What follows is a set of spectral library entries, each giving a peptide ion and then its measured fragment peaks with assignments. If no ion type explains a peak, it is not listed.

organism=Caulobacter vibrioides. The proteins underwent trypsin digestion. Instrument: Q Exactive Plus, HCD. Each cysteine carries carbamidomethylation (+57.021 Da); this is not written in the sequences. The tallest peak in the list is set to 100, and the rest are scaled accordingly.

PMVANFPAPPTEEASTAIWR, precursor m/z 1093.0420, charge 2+
[169.097, 1%] [internal-PA]
[175.119, 3%] [y1]
[186.087, 2%] [internal-AN]
[201.106, 9%] [a2]
[229.100, 25%] [b2]
[234.124, 1%] [internal-NF-CO]
[262.118, 1%] [internal-NF]
[285.156, 4%] [internal-VAN]
[300.174, 3%] [a3]
[328.169, 19%] [b3]
[333.155, 3%] [internal-ANF]
[344.171, 1%] [y2-NH3]
[359.171, 1%] [internal-NFP]
[361.198, 4%] [y2]
[371.211, 3%] [a4]
[399.206, 11%] [b4]
[430.211, 1%] [internal-ANFP]
[432.223, 1%] [internal-VANF]
[485.255, 3%] [a5]
[496.219, 13%] [b5-NH3]
[513.249, 13%] [b5]
[632.325, 8%] [a6]
[643.290, 7%] [b6-NH3]
[646.365, 1%] [y5]
[660.317, 17%] [b6]
[679.341, 28%] [y12++]
[733.399, 3%] [y6]
[757.372, 1%] [b7]
[804.428, 4%] [y7]
[811.381, 3%] [b8-NH3]
[828.404, 4%] [b8]
[836.914, 1%] [y15++]
[933.477, 4%] [y8]
[1260.619, 6%] [y11]
[1357.673, 44%] [y12]
[1428.707, 8%] [y13]
[1507.763, 1%] [y14-H2O]
[1508.748, 3%] [y14-NH3]
[1525.762, 100%] [y14]
[1672.831, 10%] [y15]
[1786.875, 7%] [y16]
[1857.922, 5%] [y17]
Estimated probability: 0.99

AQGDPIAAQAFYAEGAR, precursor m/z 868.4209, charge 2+
[136.075, 5%] [immonium Y]
[143.081, 5%] [internal-AA]
[175.119, 16%] [y1]
[183.076, 29%] [b2-NH3]
[183.149, 43%] [internal-PI-CO]
[200.103, 66%] [b2]
[211.144, 21%] [internal-PI]
[240.097, 5%] [b3-NH3]
[257.124, 9%] [b3]
[270.108, 8%] [internal-GDP]
[282.181, 20%] [internal-PIA]
[301.113, 13%] [internal-QGD]
[303.177, 23%] [y3]
[353.217, 16%] [internal-PIAA]
[354.139, 7%] [b4-H2O]
[355.124, 12%] [b4-NH3]
[372.151, 29%] [b4]
[398.166, 5%] [internal-QGDP]
[432.220, 7%] [y4]
[469.203, 5%] [b5]
[481.277, 7%] [internal-PIAAQ]
[503.255, 14%] [y5]
[565.262, 6%] [b6-NH3]
[582.287, 16%] [b6]
[653.327, 13%] [b7]
[666.320, 17%] [y6]
[682.851, 23%] [y13++]
[724.362, 7%] [b8]
[813.389, 26%] [y7]
[884.422, 41%] [y8]
[1012.484, 51%] [y9]
[1083.520, 81%] [y10]
[1154.558, 100%] [y11]
[1267.648, 13%] [y12]
[1364.694, 97%] [y13]
[1536.745, 27%] [y15]
Estimated probability: 0.99